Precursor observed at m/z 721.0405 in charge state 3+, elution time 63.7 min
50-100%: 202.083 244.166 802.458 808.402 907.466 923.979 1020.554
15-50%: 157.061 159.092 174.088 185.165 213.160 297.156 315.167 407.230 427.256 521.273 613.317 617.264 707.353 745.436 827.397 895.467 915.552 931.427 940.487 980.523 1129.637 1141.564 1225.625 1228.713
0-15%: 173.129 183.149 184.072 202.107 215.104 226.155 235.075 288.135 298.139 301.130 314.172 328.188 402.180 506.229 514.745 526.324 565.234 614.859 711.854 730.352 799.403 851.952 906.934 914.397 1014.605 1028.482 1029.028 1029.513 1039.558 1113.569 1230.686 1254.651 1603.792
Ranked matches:
1. NSLGSSNRDPILVTWNYPK	0.99
Formula: C96H149N27O30 | Calculated mass: 2160.0964 Da | Mass error: +1.5 ppm | Matched intensity: 57% | Protein: PsbP C-terminal domain-containing protein (Esi_0368_0002, D8LLI1) | Residues: 128-146 | Organism: Ectocarpus siliculosus | Precursor neutral mass: 2160.100 Da | Stretches of unproven order: N1-S2, S6-D9, P18-K19
Assigned peaks: y2 +PK = 244.166, y3 +Y = 407.230, y4 +N = 521.273, y5 +W = 707.353, y6 +T = 808.402, y7 +V = 907.466, y8 +L = 1020.554, y10 +PI = 1230.686, y14^2 = 851.952, y15^2 +S = 895.467, y16^2 +G = 923.979, y17^2 +L = 980.523, b2 +NS = 202.083, b3 +L = 315.167, b9 = 931.427, b10 +P = 1028.482, b10^2 = 514.745, b11 +I = 1141.564, b12 +L = 1254.651, y2-H2O = 226.155, b2-H2O = 184.072, b3-H2O = 297.156, b3-NH3 = 298.139, b9-NH3 = 914.397, b10-NH3^2 = 506.229, a2 = 174.088, a11 = 1113.569, int TW = 288.135, int WN = 301.130, int TWN = 402.180, immonium W = 159.092
Further peaks fit a co-eluting peptide: VLVDVLGPTFRPK, charge 2, m/z 720.93; its peaks: b2 = 213.160, b4 = 427.256, b5 = 526.324, y6 = 745.436, y7 = 802.458, y10 = 1129.637, y11 = 1228.713

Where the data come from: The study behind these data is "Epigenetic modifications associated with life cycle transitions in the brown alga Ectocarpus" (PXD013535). Sample source (organism): Ectocarpus siliculosus. Enzyme: trypsin. Data were collected with HCD fragmentation on Q Exactive HF-X.